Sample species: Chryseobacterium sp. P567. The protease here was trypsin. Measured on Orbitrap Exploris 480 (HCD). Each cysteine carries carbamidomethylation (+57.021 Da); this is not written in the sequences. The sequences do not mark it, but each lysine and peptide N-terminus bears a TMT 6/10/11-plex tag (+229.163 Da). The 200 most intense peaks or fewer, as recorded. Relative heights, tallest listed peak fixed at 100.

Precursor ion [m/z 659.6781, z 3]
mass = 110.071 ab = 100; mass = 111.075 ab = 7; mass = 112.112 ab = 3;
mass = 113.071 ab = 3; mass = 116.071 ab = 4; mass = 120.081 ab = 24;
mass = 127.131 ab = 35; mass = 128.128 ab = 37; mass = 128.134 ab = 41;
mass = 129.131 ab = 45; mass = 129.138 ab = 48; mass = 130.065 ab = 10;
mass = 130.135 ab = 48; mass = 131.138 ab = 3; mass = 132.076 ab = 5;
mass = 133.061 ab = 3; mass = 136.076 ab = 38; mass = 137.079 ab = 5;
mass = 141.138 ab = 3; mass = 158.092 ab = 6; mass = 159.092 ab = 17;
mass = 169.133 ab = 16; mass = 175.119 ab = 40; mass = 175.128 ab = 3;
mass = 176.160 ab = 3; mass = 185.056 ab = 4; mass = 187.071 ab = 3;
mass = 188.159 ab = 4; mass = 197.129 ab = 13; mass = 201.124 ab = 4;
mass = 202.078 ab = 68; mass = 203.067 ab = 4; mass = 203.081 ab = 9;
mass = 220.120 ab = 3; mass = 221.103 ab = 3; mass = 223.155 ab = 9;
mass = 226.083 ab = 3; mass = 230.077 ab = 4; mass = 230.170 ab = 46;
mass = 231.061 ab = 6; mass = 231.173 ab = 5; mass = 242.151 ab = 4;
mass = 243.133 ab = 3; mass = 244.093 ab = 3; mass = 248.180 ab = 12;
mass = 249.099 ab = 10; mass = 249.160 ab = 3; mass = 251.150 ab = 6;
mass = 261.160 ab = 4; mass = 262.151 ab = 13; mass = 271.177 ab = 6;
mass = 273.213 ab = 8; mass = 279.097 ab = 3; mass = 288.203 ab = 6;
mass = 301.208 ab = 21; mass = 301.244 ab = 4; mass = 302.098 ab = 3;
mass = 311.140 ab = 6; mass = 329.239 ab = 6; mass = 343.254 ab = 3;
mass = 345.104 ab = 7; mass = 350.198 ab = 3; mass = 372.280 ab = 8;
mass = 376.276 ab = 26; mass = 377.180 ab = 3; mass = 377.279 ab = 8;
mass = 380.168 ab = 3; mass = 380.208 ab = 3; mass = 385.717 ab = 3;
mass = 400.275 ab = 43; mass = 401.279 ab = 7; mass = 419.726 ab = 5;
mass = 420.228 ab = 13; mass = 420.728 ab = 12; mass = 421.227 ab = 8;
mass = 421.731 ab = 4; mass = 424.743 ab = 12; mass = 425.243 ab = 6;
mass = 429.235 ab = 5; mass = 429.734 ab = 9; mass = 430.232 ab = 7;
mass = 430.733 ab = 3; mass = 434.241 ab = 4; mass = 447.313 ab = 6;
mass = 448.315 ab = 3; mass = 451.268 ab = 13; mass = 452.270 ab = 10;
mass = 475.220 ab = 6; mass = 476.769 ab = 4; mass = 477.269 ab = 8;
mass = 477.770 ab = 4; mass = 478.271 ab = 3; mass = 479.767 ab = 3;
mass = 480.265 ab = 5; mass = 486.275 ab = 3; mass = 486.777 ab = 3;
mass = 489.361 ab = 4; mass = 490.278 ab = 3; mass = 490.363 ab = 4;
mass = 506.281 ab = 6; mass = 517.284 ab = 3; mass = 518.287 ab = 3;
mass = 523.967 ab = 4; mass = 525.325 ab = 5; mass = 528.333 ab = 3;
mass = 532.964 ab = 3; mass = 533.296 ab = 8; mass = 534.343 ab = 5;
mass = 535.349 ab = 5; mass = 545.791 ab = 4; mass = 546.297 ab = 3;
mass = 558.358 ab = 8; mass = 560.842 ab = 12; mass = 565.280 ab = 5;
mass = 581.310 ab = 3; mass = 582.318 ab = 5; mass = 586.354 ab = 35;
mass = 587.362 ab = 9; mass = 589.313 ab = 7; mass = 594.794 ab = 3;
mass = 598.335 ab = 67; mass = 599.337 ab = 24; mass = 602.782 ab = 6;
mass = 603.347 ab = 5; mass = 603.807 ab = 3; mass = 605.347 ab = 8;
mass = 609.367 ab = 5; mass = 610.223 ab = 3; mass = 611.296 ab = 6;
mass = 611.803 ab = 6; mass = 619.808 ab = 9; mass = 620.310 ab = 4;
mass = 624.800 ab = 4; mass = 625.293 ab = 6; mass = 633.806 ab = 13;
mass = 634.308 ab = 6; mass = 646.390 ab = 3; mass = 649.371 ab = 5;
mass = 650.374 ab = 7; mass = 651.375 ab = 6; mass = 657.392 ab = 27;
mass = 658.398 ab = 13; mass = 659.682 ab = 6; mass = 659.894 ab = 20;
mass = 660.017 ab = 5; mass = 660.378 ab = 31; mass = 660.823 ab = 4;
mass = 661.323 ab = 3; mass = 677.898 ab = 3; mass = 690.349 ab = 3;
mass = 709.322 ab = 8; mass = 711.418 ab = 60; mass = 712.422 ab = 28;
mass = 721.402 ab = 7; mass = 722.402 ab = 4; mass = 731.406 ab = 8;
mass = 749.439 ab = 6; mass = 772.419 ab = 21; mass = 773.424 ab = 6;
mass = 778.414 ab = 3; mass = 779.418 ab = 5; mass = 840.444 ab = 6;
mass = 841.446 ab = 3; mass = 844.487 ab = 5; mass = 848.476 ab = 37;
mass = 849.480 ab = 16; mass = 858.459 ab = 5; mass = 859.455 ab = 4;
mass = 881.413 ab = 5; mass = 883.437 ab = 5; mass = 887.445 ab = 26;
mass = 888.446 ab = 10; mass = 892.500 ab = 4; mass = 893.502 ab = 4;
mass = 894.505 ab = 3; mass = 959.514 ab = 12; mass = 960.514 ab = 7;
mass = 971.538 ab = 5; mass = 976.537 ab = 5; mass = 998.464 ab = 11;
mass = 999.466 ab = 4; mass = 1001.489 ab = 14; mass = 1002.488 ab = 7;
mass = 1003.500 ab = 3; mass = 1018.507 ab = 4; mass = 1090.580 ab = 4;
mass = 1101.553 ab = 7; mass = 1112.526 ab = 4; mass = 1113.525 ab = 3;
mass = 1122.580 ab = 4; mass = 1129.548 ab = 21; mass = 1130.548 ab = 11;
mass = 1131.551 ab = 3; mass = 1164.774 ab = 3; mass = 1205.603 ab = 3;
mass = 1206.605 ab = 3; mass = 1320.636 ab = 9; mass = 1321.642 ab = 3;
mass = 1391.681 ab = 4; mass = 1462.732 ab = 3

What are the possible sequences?
AVWANDNEHIFYIR - almost certain

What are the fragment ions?
imm(H) (110.071), imm(H) M+1 (111.075), imm(F) (120.081), tag reporter (127.131), tag reporter (128.128), tag reporter (128.134), tag reporter (129.131), tag reporter (129.138), tag reporter (130.135), tag reporter (131.138), imm(Y) (136.076), imm(Y) M+1 (137.079), y1-17 (158.092), imm(W) (159.092), y1 (175.119), HI-28 internal (223.155), NE-18 internal (226.083), ND internal (230.077), intact tag (230.170), intact tag M+1 (231.173), NE internal (244.093), HI internal (251.150), IF internal (261.160), y2-17 (271.177), a1 (273.213), y2 (288.203), b1 (301.208), FY internal (311.140), a2 (372.280), b2 (400.275), b2 M+1 (401.279), y6^2+ (424.743), y6^2+ M+1 (425.243), y3-17 (434.241), y3 (451.268), a3 (558.358), y4-17 (581.310), b3 (586.354), b3 M+1 (587.362), y9-18^2+ (594.794), y4 (598.335), y4 M+1 (599.337), b9-18^2+ (624.800), b9-17^2+ (625.293), b9^2+ (633.806), b9^2+ M+1 (634.308), b4 (657.392), b4 M+1 (658.398), b10^2+ (690.349), y5 (711.418), y5 M+1 (712.422), y6 (848.476), y6 M+1 (849.480), y7-18 (959.514), y7-18 M+1 (960.514), a8 (1101.553), b8-17 (1112.526), b8-17 M+1 (1113.525), b8 (1129.548), b8 M+1 (1130.548), b8 M+2 (1131.551), y10 (1320.636), y10 M+1 (1321.642), y11 (1391.681)

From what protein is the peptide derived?
S9 family peptidase (CRDW_28120, A0ABN7CGD2, Chryseobacterium gambrini), residues 174 to 187 (shared; other genes: 2).

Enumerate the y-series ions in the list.
y1, y2, y3, y4, y5, y6, y10 and y11.

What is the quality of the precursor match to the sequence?
The error is +0.9 ppm relative to the theoretical m/z of 659.6775.